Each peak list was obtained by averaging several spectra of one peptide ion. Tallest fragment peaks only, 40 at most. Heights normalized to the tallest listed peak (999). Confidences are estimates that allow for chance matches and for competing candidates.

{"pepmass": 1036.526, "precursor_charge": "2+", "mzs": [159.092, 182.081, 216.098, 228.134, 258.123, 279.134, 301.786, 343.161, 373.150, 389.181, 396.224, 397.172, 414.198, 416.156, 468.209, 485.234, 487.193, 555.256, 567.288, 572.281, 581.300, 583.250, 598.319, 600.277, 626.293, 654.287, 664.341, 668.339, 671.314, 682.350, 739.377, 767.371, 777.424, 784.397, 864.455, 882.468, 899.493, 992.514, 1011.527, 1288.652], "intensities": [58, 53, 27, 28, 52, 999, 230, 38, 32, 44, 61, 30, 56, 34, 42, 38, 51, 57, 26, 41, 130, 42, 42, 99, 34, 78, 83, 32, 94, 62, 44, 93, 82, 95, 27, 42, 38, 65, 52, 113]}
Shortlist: {"AWDNIALPIGQGQTISQPY": "90%"}
Mods: none
Elemental formula: C94H142N24O29
Monoisotopic mass: 2071.0375 Da
Intensity explained: 69%
Source protein: Protein-L-isoaspartate O-methyltransferase (pcm, P0A7A5)
Protein positions: 44-62
What each peak is:
immonium W: 159.092
y1: 182.081
int(SQ): 216.098
int(NI): 228.134
b2: 258.123
y2: 279.134
int(DNI): 343.161
b3: 373.150
y3-H2O: 389.181
int(PIGQ): 396.224
int(DNIA): 414.198
int(WDN): 416.156
b4: 487.193
a5: 572.281
int(PIGQGQ): 581.300
b5-NH3: 583.250
b5: 600.277
b6-NH3: 654.287
b6: 671.314
b7-NH3: 767.371
b7: 784.397
y12: 1288.652

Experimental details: Organism: Escherichia coli. Fragmentation type: HCD.